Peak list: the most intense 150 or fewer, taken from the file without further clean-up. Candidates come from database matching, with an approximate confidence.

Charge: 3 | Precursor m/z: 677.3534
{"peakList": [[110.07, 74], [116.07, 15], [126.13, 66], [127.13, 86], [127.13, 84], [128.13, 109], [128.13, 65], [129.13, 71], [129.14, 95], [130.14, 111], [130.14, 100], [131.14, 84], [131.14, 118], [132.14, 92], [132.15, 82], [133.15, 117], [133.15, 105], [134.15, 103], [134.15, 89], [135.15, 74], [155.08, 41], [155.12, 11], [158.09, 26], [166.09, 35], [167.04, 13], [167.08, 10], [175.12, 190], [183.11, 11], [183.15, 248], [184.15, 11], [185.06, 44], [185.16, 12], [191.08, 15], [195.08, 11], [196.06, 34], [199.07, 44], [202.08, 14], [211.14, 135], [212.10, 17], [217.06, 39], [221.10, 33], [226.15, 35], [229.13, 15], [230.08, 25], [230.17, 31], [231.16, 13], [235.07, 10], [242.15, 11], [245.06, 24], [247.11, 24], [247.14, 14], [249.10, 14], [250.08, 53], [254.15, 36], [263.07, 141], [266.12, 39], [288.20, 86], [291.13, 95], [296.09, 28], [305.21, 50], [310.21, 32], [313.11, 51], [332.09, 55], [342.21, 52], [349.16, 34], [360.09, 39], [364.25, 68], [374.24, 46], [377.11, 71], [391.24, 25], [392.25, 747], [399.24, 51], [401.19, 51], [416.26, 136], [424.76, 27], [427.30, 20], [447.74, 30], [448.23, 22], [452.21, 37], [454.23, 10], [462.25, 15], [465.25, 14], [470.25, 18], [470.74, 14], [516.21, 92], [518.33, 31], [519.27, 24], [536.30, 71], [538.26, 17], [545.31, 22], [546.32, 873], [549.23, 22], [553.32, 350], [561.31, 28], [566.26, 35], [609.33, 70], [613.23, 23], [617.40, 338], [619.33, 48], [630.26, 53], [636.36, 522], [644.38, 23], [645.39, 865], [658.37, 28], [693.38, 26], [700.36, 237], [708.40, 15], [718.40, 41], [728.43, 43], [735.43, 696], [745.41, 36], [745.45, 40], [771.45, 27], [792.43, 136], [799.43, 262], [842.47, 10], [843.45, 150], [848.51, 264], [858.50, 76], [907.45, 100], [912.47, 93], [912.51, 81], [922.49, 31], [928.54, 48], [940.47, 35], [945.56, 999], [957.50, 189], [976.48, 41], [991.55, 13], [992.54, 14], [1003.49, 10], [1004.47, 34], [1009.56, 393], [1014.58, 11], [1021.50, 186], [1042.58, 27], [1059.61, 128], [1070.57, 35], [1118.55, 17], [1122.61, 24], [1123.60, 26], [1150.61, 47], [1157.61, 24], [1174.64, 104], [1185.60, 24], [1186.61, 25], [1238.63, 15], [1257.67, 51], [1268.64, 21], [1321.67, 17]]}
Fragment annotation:
175.12,y1+
288.20,y2+
416.26,y3+
553.32,y4+
700.36,y5+
799.43,y6+
912.51,y7+
1009.56,y8+
1123.60,y9+
1238.63,y10+
392.25,b1+
546.32,b3+
645.39,b4+
792.43,b5+
907.45,b6+
1021.50,b7+
1118.55,b8+
158.09,y1-NH3+
399.24,y3-NH3+
536.30,y4-NH3+
636.36,y5-CH4SO+
735.43,y6-CH4SO+
848.51,y7-CH4SO+
945.56,y8-CH4SO+
992.54,y8-NH3+
1059.61,y9-CH4SO+
1174.64,y10-CH4SO+
1321.67,y11-CH4SO+
728.43,b5-CH4SO+
843.45,b6-CH4SO+
957.50,b7-CH4SO+
1003.49,b7-H2O+
1004.47,b7-NH3+
364.25,a1+
518.33,a3+
617.40,a4+
155.08,int PG
183.15,int PL-CO
202.08,int DN-CO
211.14,int PL
212.10,int NP
230.08,int DN
235.07,int M(ox)D-CO
242.15,int QL
247.11,int VM(ox)
254.15,int PGV
263.07,int M(ox)D
266.12,int HQ
310.21,int PLV
377.11,int M(ox)DN
401.19,int PGVM(ox)
516.21,int PGVM(ox)D
630.26,int PGVM(ox)DN
110.07,Imm-H
305.21,whole tag
126.13,tag reporter
127.13,tag reporter
127.13,tag reporter
128.13,tag reporter
128.13,tag reporter
129.13,tag reporter
129.14,tag reporter
130.14,tag reporter
130.14,tag reporter
131.14,tag reporter
131.14,tag reporter
132.14,tag reporter
132.15,tag reporter
133.15,tag reporter
133.15,tag reporter
134.15,tag reporter
134.15,tag reporter
135.15,tag reporter
184.15,int PL-CO M+1
Peptide call: (tmtpro)-SPGVM(ox)DNPLVM(ox)HQLR
Certainty: 99%
Lower-ranked matches: none found
Chemical formula: C80[13C]7H145N23[15N]2O26S2
Explained intensity: 83%
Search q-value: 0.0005

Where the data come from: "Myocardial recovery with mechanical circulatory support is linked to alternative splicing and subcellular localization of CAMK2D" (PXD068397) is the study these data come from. The specimen is from Homo sapiens. The enzyme used for digestion was trypsin. The data come from Q Exactive HF-X. Charge deconvolution was applied to those fragments whose charge was readable.